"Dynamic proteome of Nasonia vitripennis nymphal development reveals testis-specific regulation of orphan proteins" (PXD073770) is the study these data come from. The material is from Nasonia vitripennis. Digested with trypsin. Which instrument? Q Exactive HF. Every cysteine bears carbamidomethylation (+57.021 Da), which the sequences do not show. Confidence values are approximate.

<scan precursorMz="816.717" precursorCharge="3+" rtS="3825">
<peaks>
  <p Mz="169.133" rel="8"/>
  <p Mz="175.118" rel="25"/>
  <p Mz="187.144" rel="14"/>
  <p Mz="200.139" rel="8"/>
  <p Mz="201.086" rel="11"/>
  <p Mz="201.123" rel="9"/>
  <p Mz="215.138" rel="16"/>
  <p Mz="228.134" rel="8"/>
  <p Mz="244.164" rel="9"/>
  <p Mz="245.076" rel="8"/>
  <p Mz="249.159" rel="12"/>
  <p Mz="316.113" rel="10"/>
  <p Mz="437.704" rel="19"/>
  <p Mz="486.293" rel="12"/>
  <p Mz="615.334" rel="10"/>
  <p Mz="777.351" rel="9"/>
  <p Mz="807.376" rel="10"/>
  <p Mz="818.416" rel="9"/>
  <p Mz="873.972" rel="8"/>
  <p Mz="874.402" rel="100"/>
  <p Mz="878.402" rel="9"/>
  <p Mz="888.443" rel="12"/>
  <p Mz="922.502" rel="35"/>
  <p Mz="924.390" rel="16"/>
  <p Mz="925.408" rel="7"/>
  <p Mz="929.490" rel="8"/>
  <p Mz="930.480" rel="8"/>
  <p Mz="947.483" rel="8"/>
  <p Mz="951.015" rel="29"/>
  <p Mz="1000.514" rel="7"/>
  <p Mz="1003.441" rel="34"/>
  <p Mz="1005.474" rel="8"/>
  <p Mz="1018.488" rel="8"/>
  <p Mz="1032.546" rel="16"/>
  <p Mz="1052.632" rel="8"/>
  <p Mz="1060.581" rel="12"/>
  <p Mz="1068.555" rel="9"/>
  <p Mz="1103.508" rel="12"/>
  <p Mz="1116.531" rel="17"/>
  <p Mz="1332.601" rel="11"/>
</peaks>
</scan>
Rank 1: NAEKQFVAEADEIEPGTEWER
Estimated confidence: 90%
Modifications: none
Calculated mass: 2447.1241 Da
Share of listed intensity explained: 38%
Backbone bonds with an ion: 5 of 20
Protein's organism: Nasonia vitripennis
Identified fragments: y1 (175.118), y6 (777.351), y7 (874.402), y7²⁺ (437.704), y8 (1003.441), y9 (1116.531), b12 (1332.601), int. EAD (316.113)